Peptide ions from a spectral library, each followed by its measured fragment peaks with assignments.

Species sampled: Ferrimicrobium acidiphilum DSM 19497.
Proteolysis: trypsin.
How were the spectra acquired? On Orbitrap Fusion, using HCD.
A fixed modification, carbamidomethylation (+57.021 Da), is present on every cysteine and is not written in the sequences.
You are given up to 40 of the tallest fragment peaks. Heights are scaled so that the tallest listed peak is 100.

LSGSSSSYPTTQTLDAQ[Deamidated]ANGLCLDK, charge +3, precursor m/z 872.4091
* [173.285,14%]
* [187.143,16%]
* [219.773,14%]
* [262.137,13%] y2
* [263.141,17%]
* [335.396,14%]
* [428.215,18%] internal PTTQ
* [467.300,14%]
* [468.712,15%]
* [535.258,47%] y4
* [590.270,16%]
* [640.302,22%]
* [647.273,14%]
* [705.359,31%] y6
* [706.349,18%]
* [723.339,16%]
* [724.320,20%]
* [733.312,26%]
* [751.329,40%] b8-H2O
* [757.383,30%]
* [769.342,47%] b8
* [770.334,22%]
* [819.408,56%] y7
* [864.425,20%]
* [890.438,84%] y8
* [914.944,21%] y17-H2O++
* [923.938,36%] y17++
* [957.477,20%]
* [967.438,15%] b10
* [984.462,19%]
* [1019.490,54%] y9
* [1020.479,22%]
* [1090.518,55%] y10
* [1199.559,20%] y23-NH3++
* [1205.547,100%] y11
* [1207.574,31%]
* [1279.603,20%] b13-H2O
* [1318.615,37%] y12
* [1419.672,27%] y13
* [1420.656,19%]
How sure: 0.99